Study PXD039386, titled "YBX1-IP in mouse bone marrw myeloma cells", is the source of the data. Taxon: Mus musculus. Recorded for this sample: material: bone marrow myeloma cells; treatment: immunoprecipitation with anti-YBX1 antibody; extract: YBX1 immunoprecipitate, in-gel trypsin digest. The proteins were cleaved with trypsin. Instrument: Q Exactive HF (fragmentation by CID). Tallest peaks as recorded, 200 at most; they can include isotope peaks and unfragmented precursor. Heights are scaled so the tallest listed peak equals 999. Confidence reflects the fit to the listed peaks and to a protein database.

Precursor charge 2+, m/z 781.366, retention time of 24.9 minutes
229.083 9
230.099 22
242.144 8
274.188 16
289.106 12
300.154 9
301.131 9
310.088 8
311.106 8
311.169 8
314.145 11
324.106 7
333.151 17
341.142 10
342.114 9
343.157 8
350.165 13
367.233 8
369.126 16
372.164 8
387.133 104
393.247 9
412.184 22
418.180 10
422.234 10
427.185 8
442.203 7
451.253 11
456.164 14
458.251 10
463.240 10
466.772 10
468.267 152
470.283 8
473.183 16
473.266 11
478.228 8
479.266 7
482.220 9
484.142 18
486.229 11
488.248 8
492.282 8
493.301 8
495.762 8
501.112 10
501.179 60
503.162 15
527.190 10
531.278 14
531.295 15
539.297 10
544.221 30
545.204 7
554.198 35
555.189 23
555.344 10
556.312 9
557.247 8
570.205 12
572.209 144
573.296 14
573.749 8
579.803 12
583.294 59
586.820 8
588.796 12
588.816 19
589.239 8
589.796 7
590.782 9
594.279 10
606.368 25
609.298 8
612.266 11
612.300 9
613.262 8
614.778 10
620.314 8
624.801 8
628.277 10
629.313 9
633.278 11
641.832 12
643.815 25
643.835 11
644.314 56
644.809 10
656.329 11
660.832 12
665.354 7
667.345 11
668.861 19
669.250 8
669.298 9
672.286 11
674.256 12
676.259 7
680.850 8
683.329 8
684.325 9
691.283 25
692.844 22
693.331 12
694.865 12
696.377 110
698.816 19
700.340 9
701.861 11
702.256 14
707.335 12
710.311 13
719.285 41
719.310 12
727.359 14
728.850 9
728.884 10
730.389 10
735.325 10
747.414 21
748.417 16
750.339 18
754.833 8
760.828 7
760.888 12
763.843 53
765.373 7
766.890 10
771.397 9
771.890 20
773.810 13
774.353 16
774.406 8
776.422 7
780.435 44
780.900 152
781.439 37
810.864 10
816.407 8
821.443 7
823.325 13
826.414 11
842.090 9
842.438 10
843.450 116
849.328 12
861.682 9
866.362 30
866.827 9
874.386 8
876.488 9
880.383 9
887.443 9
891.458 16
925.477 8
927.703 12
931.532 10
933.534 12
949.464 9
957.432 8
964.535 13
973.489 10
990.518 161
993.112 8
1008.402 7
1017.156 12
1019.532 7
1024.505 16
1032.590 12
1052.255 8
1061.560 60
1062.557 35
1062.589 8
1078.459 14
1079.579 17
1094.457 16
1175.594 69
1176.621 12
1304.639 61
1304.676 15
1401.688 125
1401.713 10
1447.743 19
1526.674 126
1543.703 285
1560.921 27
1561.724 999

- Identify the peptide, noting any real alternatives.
  C[Carbamidomethyl]PENAFFLDH[Carbamidomethyl]VR - fairly high

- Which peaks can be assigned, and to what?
  230.099 a(2)+
274.188 y(2)+
369.126 b(3)-H2O+
387.133 b(3)+
412.184 internal-PENA
422.234 y(6)++
468.267 y(3)+
473.183 a(4)+
479.266 internal-AFFL
484.142 b(4)-NH3+
495.762 y(7)++
501.179 b(4)+
531.278 y(8)++
544.221 a(5)+
554.198 b(5)-H2O+
555.189 b(5)-NH3+
572.209 b(5)+
583.294 y(4)+
643.815 y(10)-H2O++
644.314 y(10)-NH3++
691.283 a(6)+
692.844 y(11)-NH3++
696.377 y(5)+
702.256 b(6)-NH3+
719.285 b(6)+
826.414 y(6)-NH3+
843.450 y(6)+
849.328 b(7)-NH3+
866.362 b(7)+
973.489 y(7)-NH3+
990.518 y(7)+
1061.560 y(8)+
1062.557 y(8)+ 13C
1094.457 b(9)+
1175.594 y(9)+
1304.639 y(10)+
1401.688 y(11)+
1561.724 precursor+

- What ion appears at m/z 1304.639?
  The m/z 1304.639 peak is y(10)+, meaning the last 10 residues (ENAFFLDHVR), charge 1+.

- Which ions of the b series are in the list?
  b3, b4, b5, b6, b7 and b9.

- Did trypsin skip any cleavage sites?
  No site was missed.